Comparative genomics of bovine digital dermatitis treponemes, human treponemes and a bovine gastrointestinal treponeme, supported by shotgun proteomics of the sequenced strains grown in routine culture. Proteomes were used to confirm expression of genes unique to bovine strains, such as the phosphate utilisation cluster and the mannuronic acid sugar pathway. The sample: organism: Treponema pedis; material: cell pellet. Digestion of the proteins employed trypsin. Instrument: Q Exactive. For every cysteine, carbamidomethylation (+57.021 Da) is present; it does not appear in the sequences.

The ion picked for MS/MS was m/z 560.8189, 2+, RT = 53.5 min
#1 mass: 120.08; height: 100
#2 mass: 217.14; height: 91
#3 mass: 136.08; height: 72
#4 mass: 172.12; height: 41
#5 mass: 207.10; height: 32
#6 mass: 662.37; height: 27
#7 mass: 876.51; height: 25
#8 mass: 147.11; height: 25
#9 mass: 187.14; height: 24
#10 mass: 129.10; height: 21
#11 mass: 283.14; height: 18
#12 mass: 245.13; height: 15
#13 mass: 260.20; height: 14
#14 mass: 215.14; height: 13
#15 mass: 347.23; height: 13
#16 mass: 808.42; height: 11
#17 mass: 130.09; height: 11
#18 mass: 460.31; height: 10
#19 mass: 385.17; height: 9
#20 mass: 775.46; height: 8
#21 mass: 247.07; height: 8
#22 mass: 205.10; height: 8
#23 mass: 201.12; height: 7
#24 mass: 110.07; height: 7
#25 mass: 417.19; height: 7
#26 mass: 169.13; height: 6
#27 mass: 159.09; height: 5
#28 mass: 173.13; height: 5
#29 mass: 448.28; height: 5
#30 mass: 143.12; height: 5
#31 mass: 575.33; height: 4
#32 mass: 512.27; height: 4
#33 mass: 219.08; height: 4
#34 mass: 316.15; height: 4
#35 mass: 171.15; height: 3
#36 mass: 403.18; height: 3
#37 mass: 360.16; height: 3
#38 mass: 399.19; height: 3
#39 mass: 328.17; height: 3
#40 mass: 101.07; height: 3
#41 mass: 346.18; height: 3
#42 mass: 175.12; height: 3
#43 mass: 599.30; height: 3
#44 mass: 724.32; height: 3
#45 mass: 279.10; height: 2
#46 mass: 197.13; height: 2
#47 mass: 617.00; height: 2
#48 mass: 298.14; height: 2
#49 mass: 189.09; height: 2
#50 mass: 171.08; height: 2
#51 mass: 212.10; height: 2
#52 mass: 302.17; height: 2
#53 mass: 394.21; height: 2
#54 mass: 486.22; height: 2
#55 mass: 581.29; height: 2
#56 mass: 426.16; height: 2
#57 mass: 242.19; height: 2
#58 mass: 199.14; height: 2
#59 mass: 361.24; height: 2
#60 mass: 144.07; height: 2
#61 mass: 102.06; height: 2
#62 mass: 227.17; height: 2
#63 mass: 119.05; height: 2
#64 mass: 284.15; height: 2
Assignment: MITISDLSLK (almost certain, 99%)
Modified residues: none; Molecular formula: C49H89N11O16S; Calculated monoisotopic mass: 1119.6209 Da; Precursor mass error: +2.1 ppm; Share of listed intensity explained: 39%; Bond coverage: 7 of 9; Protein match: Probable ATP-binding protein YbiT (TPE_1944, S6A0Y1); Precursor neutral mass: 1119.623 Da; Order taken from the database: M1-I2, S5-D6
Fragment ions: 217.14 [a2]; 662.37 [y6]; 876.51 [y8]; 147.11 [y1]; 129.10 [y1-H2O]; 245.13 [b2]; 260.20 [y2]; 347.23 [y3]; 130.09 [y1-NH3]; 460.31 [y4]; 775.46 [y7]; 417.19 [int TISD]; 316.15 [int ISD]; 403.18 [int SDLS]; 328.17 [b3-H2O]; 346.18 [b3]; 298.14 [int ISD-H2O]; 242.19 [y2-H2O]